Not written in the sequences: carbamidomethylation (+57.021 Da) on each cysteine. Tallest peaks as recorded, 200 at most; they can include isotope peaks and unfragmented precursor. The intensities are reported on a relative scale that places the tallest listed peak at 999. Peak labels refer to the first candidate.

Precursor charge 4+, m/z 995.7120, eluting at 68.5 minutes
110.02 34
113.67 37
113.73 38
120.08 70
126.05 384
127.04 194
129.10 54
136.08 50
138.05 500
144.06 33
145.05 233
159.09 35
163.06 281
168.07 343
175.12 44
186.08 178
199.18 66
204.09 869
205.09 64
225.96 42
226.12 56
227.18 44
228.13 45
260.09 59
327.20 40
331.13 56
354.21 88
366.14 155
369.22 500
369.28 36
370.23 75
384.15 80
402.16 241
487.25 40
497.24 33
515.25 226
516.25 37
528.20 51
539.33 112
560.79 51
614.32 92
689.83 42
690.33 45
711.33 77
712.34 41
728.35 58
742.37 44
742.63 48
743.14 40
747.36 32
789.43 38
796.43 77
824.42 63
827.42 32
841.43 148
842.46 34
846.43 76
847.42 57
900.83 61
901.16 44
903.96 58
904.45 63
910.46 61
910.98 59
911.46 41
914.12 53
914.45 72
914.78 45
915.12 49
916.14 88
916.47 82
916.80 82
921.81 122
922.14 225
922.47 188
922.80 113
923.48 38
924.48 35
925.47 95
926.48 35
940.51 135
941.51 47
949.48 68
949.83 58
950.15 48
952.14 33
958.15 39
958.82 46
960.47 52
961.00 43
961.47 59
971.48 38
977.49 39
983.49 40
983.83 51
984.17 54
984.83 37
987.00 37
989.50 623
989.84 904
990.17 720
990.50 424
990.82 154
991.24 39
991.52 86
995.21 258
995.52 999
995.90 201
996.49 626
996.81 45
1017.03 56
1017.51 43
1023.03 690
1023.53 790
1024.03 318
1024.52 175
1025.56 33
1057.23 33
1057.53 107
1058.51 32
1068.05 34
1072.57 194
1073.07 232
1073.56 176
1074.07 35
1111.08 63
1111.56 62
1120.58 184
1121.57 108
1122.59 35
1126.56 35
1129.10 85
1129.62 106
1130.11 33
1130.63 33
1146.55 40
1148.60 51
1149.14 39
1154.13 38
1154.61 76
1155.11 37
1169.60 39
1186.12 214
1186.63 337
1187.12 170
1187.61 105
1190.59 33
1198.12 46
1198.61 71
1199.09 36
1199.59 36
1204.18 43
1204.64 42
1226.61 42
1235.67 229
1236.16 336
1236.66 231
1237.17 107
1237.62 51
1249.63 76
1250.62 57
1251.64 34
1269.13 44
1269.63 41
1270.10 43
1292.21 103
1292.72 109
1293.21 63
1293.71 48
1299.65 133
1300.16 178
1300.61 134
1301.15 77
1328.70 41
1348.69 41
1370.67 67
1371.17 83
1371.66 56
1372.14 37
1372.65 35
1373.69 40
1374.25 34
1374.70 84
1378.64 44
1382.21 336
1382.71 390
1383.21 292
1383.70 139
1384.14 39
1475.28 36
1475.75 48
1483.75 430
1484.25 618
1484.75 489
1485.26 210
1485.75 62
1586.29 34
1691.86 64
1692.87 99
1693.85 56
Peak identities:
y1+: 175.12
y3+: 369.22
y11+: 1378.64
y11++: 689.83
y15++: 903.96
y16++: 960.47
y17++: 1017.03
y19++: 1111.08
y22++: 1269.13
y22+++: 846.43
b2+: 227.18
b21++: 1198.12
b9-NH3+: 940.51
b22-H2O++: 1237.62
a2+: 199.18
oxonium HexNAc fragment: 138.05
oxonium HexNAc-2H2O: 168.07
oxonium HexNAc-H2O: 186.08
oxonium HexNAc: 204.09
oxonium HexHexNAc: 366.14
oxonium Hex2HexNAc: 528.20
Y1++++: 742.37
Y0+++: 921.81
Y1+++: 989.50
Y0++: 1382.21
Y1++: 1483.75
Imm-F: 120.08
oxonium HexNAc iso1: 205.09
y3+ iso1: 370.23
y11++ iso1: 690.33
Y1++++ iso1: 742.63
y15++ iso1: 904.45
Y0+++ iso1: 922.14
Y0+++ iso2: 922.47
Y0+++ iso3: 922.80
b9-NH3+ iso1: 941.51
Y1+++ iso1: 989.84
Y1+++ iso2: 990.17
Y1+++ iso3: 990.50
y22++ iso1: 1269.63
Y0++ iso1: 1382.71
Y0++ iso2: 1383.21
Y0++ iso3: 1383.70
Y1++ iso1: 1484.25
Y1++ iso2: 1484.75
Y1++ iso3: 1485.26
Interpretation: LLSN[Glycan:HexNAc2Hex5]DSTLLSLLDHNPFQDRDPPR (high)
Mods: an N-glycan of composition HexNAc2Hex5 on N4
Mass error: -0.7 ppm
Cleavages seen: 8 of 23
Observed mass: 3978.819 Da
Order not shown by the fragments: S3-D5, S6-T7, S10-D13, H14-D21

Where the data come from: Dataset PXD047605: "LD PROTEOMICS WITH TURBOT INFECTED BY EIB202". Species: Scophthalmus maximus. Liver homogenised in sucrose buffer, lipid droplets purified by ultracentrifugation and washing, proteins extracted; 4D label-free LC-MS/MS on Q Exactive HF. The proteins had been digested by trypsin. Which instrument and fragmentation? Q Exactive HF and HCD.